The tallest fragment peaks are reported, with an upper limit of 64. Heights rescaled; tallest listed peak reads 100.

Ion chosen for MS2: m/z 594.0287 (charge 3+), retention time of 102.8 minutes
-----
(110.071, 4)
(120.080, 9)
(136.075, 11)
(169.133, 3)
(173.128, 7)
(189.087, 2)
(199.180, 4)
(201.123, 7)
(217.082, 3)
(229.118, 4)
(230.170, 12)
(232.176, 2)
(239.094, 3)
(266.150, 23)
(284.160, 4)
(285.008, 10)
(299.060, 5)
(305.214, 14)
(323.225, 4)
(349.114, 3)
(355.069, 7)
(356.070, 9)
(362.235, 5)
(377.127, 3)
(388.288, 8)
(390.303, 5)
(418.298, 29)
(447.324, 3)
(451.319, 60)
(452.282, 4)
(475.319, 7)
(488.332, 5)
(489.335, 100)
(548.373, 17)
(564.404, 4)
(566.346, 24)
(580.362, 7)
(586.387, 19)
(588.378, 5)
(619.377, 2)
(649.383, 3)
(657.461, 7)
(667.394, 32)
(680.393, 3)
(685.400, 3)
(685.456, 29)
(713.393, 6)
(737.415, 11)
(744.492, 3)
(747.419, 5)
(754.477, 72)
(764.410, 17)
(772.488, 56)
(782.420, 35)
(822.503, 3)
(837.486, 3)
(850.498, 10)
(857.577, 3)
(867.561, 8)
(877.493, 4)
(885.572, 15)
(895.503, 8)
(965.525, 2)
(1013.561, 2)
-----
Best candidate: (+304.21)-LAPVSLLDTDK(+304.21) (firm, 99%)
Formula: C68[13C]14H140N14[15N]4O24
Theoretical neutral mass: 1779.0639 Da
Precursor mass error: +0.2 ppm
Share of listed intensity explained: 74%
Bonds covered: 10 of 10
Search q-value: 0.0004
From protein: Protein AATF (Aatf, Q9JKX4)
Protein positions: 58-68
Organism: Mus musculus
Observed mass: 1779.064 Da
Ions assigned:
-----
(110.071, 4) <none>
(120.080, 9) <none>
(136.075, 11) <none>
(169.133, 3) <none>
(173.128, 7) <int(SL-CO)>
(189.087, 2) <int(DT-CO)>
(199.180, 4) <none>
(201.123, 7) <int(SL)>
(217.082, 3) <int(DT)>
(229.118, 4) <int(LD)>
(230.170, 12) <none>
(232.176, 2) <none>
(239.094, 3) <none>
(266.150, 23) <int(PVS-H2O)>
(284.160, 4) <int(PVS)>
(285.008, 10) <none>
(299.060, 5) <none>
(305.214, 14) <cleaved tag>
(323.225, 4) <none>
(349.114, 3) <none>
(355.069, 7) <none>
(356.070, 9) <none>
(362.235, 5) <none>
(377.127, 3) <none>
(388.288, 8) <none>
(390.303, 5) <a1>
(418.298, 29) <b1>
(447.324, 3) <none>
(451.319, 60) <y1>
(452.282, 4) <none>
(475.319, 7) <none>
(488.332, 5) <none>
(489.335, 100) <b2>
(548.373, 17) <none>
(564.404, 4) <none>
(566.346, 24) <y2>
(580.362, 7) <none>
(586.387, 19) <b3>
(588.378, 5) <none>
(619.377, 2) <none>
(649.383, 3) <y3-H2O>
(657.461, 7) <a4>
(667.394, 32) <y3>
(680.393, 3) <none>
(685.400, 3) <none>
(685.456, 29) <b4>
(713.393, 6) <none>
(737.415, 11) <none>
(744.492, 3) <a5>
(747.419, 5) <none>
(754.477, 72) <b5-H2O>
(764.410, 17) <y4-H2O>
(772.488, 56) <b5>
(782.420, 35) <y4>
(822.503, 3) <none>
(837.486, 3) <none>
(850.498, 10) <none>
(857.577, 3) <a6>
(867.561, 8) <b6-H2O>
(877.493, 4) <y5-H2O>
(885.572, 15) <b6>
(895.503, 8) <y5>
(965.525, 2) <none>
(1013.561, 2) <none>
-----

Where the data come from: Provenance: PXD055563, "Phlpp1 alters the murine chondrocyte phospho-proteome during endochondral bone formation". Sample organism: Mus musculus. Conditions of this sample: material: chondrocytes; extract: total protein (unenriched); fraction: 01. Enzyme: trypsin. Analysis was carried out on Orbitrap Fusion Lumos.